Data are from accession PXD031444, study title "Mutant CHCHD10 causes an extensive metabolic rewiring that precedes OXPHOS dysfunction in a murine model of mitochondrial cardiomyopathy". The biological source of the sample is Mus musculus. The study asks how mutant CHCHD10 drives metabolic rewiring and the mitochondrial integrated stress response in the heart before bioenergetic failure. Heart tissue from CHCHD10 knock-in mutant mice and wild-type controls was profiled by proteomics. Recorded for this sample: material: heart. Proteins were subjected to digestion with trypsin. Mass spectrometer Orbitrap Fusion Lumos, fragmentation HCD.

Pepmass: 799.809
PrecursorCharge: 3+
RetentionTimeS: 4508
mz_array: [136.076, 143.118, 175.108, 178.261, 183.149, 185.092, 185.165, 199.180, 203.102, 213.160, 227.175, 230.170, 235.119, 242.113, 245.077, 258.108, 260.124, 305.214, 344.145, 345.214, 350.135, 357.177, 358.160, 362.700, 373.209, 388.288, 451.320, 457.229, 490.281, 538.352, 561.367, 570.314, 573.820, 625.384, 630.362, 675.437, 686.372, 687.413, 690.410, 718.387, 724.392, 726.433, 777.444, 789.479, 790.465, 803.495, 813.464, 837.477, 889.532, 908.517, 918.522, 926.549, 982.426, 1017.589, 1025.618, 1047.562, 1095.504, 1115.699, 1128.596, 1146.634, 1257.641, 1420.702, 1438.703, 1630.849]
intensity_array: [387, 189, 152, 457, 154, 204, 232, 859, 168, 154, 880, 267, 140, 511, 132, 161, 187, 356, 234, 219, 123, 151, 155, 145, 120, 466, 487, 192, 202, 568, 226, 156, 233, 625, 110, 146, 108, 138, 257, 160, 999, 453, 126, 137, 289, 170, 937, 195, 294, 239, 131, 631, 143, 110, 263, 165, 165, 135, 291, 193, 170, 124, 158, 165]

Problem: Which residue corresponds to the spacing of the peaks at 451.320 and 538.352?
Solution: The residue mass of serine (S) is 87.032, which matches the gap of 87.032.

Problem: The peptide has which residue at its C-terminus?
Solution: Lysine, i.e. K.

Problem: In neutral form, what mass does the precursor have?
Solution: 2396.405 Da, where the mass equals 3 times (m/z − 1.00728).

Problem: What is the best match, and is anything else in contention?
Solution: IIVDELK[TMTpro]QEVISTSSK[TMTpro]
Confidence: high, 99%

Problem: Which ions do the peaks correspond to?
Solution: 199.18 a2 | 227.18 b2 | 305.21 whole tag | 344.15 int. VDE | 357.18 int. QEV | 358.16 int. DEL | 451.32 y1 | 457.23 int. IVDE | 538.35 y2 | 570.31 b5 | 625.38 y3 | 675.44 int. ELK[TMTpro] | 690.41 int. K[TMTpro]QE | 726.43 y4 | 789.48 int. K[TMTpro]QEV | 790.47 int. DELK[TMTpro] | 803.50 int. ELK[TMTpro]Q | 813.46 y5 | 926.55 y6 | 1025.62 y7 | 1115.70 b7